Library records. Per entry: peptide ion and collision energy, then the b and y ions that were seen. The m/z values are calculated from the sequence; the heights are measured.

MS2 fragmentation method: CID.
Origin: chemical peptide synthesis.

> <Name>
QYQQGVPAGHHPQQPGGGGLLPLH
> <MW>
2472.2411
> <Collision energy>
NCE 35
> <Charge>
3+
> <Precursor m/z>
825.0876
mz           rel. int.    annotation
--------------------------------------
240.152      1            y4++
269.161      1            y2
292.129      1            b2
325.205      1            y6++
366.214      13           y3
382.227      1            y8++
420.188      2            b3
459.264      1            y10++
479.298      2            y4
523.293      1            y11++
548.246      1            b4
587.322      2            y12++
592.382      1            y5
602.286      2            b11++
605.268      2            b5
635.849      9            y13++
649.403      3            y6
704.336      12           b6
704.378      12           y14++
706.425      5            y7
714.842      3            b13++
763.446      6            y8
772.908      9            y15++
778.871      6            b14++
801.389      6            b7
801.418      6            y16++
855.908      1            b16++
872.426      2            b8
884.419      1            b17++
885.463      100          y18++
912.930      1            b18++
917.520      12           y10
929.448      1            b9
934.998      5            y19++
941.441      1            b19++
963.508      13           y20++
997.983      1            b20++
1027.538     4            y21++
1066.506     1            b10
1173.637     1            y12
1203.565     2            b11
1270.690     5            y13
1300.618     1            b12
1407.749     1            y14
1428.677     1            b13
1556.735     1            b14
$$$$

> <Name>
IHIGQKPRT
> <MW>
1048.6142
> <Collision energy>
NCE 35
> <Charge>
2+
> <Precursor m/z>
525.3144
mz           rel. int.    annotation
--------------------------------------
211.132      1            b4++
251.150      56           b2
251.161      56           y4++
275.161      1            b5++
276.167      1            y2
315.190      1            y5++
339.208      1            b6++
343.701      1            y6++
364.234      38           b3
373.219      19           y3
400.243      14           y7++
421.256      3            b4
465.785      12           b8++
468.772      70           y8++
501.314      8            y4
549.314      5            b5
629.373      8            y5
677.409      11           b6
686.394      74           y6
774.462      1            b7
799.478      100          y7
930.563      1            b8
936.537      1            y8
$$$$

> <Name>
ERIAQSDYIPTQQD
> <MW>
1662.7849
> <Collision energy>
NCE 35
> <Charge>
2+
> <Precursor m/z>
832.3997
mz           rel. int.    annotation
--------------------------------------
262.103      1            y2
286.151      1            b2
390.162      1            y3
399.235      1            b3
470.272      1            b4
482.230      1            b8++
491.210      1            y4
588.262      85           y5
598.331      2            b5
637.822      1            b11++
685.363      1            b6
701.346      7            y6
765.881      10           b13++
800.390      2            b7
864.410      1            y7
963.453      6            b8
979.437      1            y8
1066.469     2            y9
1076.537     100          b9
1173.590     1            b10
1194.527     1            y10
1265.564     1            y11
1274.638     2            b11
1378.649     1            y12
1402.696     5            b12
$$$$

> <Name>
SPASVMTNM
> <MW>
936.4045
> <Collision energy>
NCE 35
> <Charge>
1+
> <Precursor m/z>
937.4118
mz           rel. int.    annotation
--------------------------------------
264.101      2            y2
343.161      7            b4
365.149      12           y3
442.230      48           b5
496.189      36           y4
573.270      92           b6
595.258      17           y5
674.318      80           b7
682.290      32           y6
753.327      92           y7
788.361      100          b8
850.380      8            y8
$$$$

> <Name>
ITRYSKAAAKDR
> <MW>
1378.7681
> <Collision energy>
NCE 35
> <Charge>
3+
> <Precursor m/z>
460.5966
mz           rel. int.    annotation
--------------------------------------
175.119      59           y1
186.124      4            b3++
209.624      4            y3++
215.139      8            b2
245.143      16           y4++
267.655      2            b4++
280.661      30           y5++
290.146      21           y2
311.171      5            b5++
316.180      67           y6++
371.240      37           b3
375.219      23           b6++
380.227      15           y7++
410.737      81           b7++
418.241      47           y3
423.743      19           y8++
446.256      53           b8++
481.775      8            b9++
489.278      78           y4
505.275      14           y9++
534.303      11           b4
545.822      17           b10++
560.315      100          y5
583.325      35           y10++
603.336      58           b11++
621.336      25           b5
631.352      58           y6
633.849      31           y11++
749.430      44           b6
759.447      3            y7
820.468      10           b7
846.479      1            y8
891.505      2            b8
962.542      3            b9
$$$$

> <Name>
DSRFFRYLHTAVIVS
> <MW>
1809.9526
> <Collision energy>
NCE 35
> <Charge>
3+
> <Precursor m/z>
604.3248
mz           rel. int.    annotation
--------------------------------------
203.066      2            b2
205.118      2            y2
318.202      1            y3
327.156      1            b5++
359.167      1            b3
405.206      1            b6++
417.271      1            y4
420.253      1            y8++
486.738      1            b7++
488.308      1            y5
501.785      1            y9++
506.236      1            b4
543.280      1            b8++
589.356      1            y6
611.809      1            b9++
653.304      1            b5
653.369      1            y11++
662.333      1            b10++
697.852      4            b11++
726.414      1            y7
726.904      1            y12++
747.386      30           b12++
803.928      100          b13++
804.954      14           y13++
809.405      1            b6
839.499      1            y8
848.470      1            y14++
853.462      20           b14++
972.469      1            b7
1002.562     1            y9
1085.553     1            b8
$$$$

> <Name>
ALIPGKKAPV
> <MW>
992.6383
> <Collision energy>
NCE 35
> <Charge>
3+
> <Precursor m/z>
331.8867
mz           rel. int.    annotation
--------------------------------------
118.086      1            y1
185.128      10           b2
215.139      1            y2
271.687      1            y5++
286.176      1            y3
298.213      1            b3
300.197      1            y6++
348.724      13           y7++
390.261      1            b8++
395.265      1            b4
405.266      100          y8++
414.271      1            y4
438.787      1            b9++
461.808      13           y9++
542.366      1            y5
580.382      1            b6
599.388      1            y6
696.440      1            y7
708.477      1            b7
$$$$

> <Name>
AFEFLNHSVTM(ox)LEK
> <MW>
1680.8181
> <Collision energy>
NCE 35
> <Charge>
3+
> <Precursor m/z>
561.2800
mz           rel. int.    annotation
--------------------------------------
195.123      1            y3++
219.113      13           b2
276.155      1            y2
319.165      1            y5++
348.155      4            b3
368.699      1            y6++
389.239      1            y3
412.215      1            y7++
430.208      2            b7++
473.725      1            b8++
480.745      2            y8++
495.224      3            b4
523.259      5            b9++
537.766      18           y9++
573.783      1            b10++
594.308      8            y10++
608.308      2            b5
637.323      11           y5
647.300      1            b11++
667.842      48           y11++
703.842      1            b12++
722.351      1            b6
732.364      100          y12++
736.391      1            y6
768.364      2            b13++
805.898      6            y13++
823.423      2            y7
859.410      1            b7
946.442      1            b8
960.482      1            y8
1045.510     1            b9
1074.525     1            y9
1146.558     1            b10
1293.593     1            b11
$$$$

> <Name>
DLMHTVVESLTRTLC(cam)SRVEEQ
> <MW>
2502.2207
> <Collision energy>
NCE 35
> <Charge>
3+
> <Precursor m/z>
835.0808
mz           rel. int.    annotation
--------------------------------------
249.112      1            b4++
276.119      1            y2
349.171      1            b6++
360.159      1            b3
374.185      1            y6++
405.162      1            y3
454.201      1            y7++
463.226      1            b8++
497.218      5            b4
504.230      1            y4
510.743      1            y8++
561.266      1            y9++
563.284      1            b10++
598.265      5            b5
613.808      2            b11++
639.317      3            y10++
660.331      3            y5
689.841      6            y11++
697.334      6            b6
742.382      6            b13++
746.383      5            y12++
747.363      10           y6
789.899      28           y13++
796.402      16           b7
798.924      9            b14++
854.420      14           y14++
878.940      3            b15++
903.954      47           y15++
907.394      9            y7
922.456      2            b16++
925.445      5            b8
953.489      54           y16++
1000.506     5            b17++
1004.012     100          y17++
1012.477     3            b9
1020.478     4            y8
1050.040     3            b18++
1072.542     51           y18++
1114.562     10           b19++
1121.526     7            y9
1125.561     2            b10
1138.062     9            y19++
1194.604     1            y20++
1226.609     2            b11
1277.627     1            y10
1378.674     2            y11
1382.710     1            b12
1483.757     1            b13
1491.758     1            y12
1578.790     1            y13
1596.841     1            b14
1707.833     1            y14
1756.872     1            b15
$$$$

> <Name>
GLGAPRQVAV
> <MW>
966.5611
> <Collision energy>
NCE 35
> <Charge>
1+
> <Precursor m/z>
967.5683
mz           rel. int.    annotation
--------------------------------------
299.171      4            b4
396.224      3            b5
416.250      3            y4
552.325      100          b6
572.352      4            y5
669.404      82           y6
680.384      41           b7
740.441      20           y7
779.452      33           b8
797.463      34           y8
850.489      75           b9
910.547      6            y9
$$$$

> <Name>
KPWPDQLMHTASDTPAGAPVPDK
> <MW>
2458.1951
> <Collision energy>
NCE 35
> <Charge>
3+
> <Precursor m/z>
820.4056
mz           rel. int.    annotation
--------------------------------------
255.147      2            b4++
262.140      4            y2
278.160      2            y5++
342.190      3            y7++
359.193      48           y3
376.690      2            b6++
377.708      5            y8++
412.234      11           b3
426.235      11           y9++
433.232      5            b7++
458.261      12           y4
476.759      13           y10++
498.752      8            b8++
509.287      7            b4
534.272      6            y11++
555.314      31           y5
567.282      17           b9++
617.805      28           b10++
624.314      21           b5
626.351      15           y6
653.324      29           b11++
663.830      13           y14++
683.372      18           y7
696.840      44           b12++
732.360      26           y15++
752.373      28           b6
754.354      80           b13++
754.409      80           y8
797.880      62           y16++
804.877      100          b14++
851.462      81           y9
853.404      20           b15++
854.422      10           y17++
865.457      17           b7
888.922      23           b16++
917.433      25           b17++
918.451      16           y18++
952.510      79           y10
952.952      79           b18++
975.965      11           y19++
996.497      20           b8
1001.478     10           b19++
1024.491     40           y20++
1051.012     97           b20++
1067.537     12           y11
1099.539     15           b21++
1117.531     36           y21++
1133.556     20           b9
1154.569     42           y12
1166.057     15           y22++
1225.606     21           y13
1234.604     4            b10
1305.641     3            b11
1326.654     12           y14
1463.713     3            y15
1507.700     1            b13
1608.748     4            b14
1776.837     1            b16
1904.896     1            b18
$$$$

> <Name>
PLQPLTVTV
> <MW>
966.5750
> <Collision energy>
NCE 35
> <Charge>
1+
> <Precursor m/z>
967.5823
mz           rel. int.    annotation
--------------------------------------
318.202      1            y3
339.203      35           b3
419.250      3            y4
436.255      2            b4
532.334      4            y5
549.340      24           b5
629.387      91           y6
650.387      24           b6
749.456      100          b7
757.445      12           y7
850.503      38           b8
870.529      1            y8
$$$$

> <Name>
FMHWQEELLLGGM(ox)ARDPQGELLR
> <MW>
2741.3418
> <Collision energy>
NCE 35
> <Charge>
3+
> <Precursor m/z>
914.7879
mz           rel. int.    annotation
--------------------------------------
279.116      1            b2
288.203      1            y2
294.179      1            y5++
301.631      1            b4++
358.208      1            y6++
401.287      4            y3
416.175      22           b3
430.181      1            b6++
464.248      1            y8++
530.330      1            y4
542.299      1            y9++
551.245      2            b8++
577.817      3            y10++
587.351      2            y5
602.254      10           b4
651.335      5            y11++
664.329      1            b10++
679.846      4            y12++
708.357      26           y13++
715.410      4            y6
721.350      2            b12++
730.313      14           b5
764.899      12           y14++
812.462      69           y7
821.441      9            y15++
830.387      5            b14++
859.356      14           b6
877.983      20           y16++
908.437      1            b15++
927.489      2            y8
942.504      16           y17++
965.951      42           b16++
988.398      5            b7
1007.025     31           y18++
1014.477     2            b17++
1071.055     54           y19++
1078.506     5            b18++
1083.591     2            y9
1101.482     5            b8
1107.017     1            b19++
1154.628     3            y10
1164.094     100          y20++
1171.538     8            b20++
1214.566     10           b9
1232.624     19           y21++
1298.144     1            y22++
1301.663     1            y11
1327.650     8            b10
1358.685     1            y12
1384.672     2            b11
1415.706     1            y13
1441.693     1            b12
1528.790     1            y14
1588.729     1            b13
1641.874     1            y15
$$$$

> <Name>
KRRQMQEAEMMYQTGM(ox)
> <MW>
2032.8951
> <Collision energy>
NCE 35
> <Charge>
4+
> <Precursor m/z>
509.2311
mz           rel. int.    annotation
--------------------------------------
166.053      6            y1
190.459      1            b4+++
221.156      1            b3++
223.075      3            y2
234.139      1            b5+++
285.185      1            b4++
285.203      1            b2
324.122      6            y3
386.533      15           b9+++
430.213      41           b10+++
441.304      1            b3
452.181      14           y4
473.893      81           b11+++
479.256      18           b7++
514.775      4            b8++
569.363      2            b4
570.934      21           b13+++
579.296      29           b9++
604.617      7            b14+++
615.244      51           y5
635.941      6            y15+++
644.816      100          b10++
700.404      2            b5
710.336      50           b11++
746.285      11           y6
791.868      2            b12++
828.462      1            b6
855.897      1            b13++
875.357      1            y14++
877.325      2            y7
906.421      1            b14++
934.932      1            b15++
953.407      1            y15++
957.505      1            b7
1006.368     1            y8
1028.542     1            b8
1077.405     1            y9
1465.547     1            y12
$$$$